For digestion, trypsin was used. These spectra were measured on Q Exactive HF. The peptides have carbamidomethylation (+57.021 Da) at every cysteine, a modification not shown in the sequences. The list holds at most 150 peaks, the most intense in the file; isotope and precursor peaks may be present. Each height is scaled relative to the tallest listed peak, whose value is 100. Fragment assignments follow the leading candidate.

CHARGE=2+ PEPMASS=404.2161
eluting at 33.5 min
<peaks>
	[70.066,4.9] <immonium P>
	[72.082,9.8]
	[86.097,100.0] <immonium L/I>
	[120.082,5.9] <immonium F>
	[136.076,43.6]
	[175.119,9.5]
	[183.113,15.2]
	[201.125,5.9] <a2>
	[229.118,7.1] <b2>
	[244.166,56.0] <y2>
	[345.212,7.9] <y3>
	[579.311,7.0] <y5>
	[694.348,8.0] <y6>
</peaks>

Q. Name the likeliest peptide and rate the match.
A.
1. LDSFTPK (confidence 0.99)

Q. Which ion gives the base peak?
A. m/z 86.097 is immonium L/I: the immonium ion of leucine or isoleucine.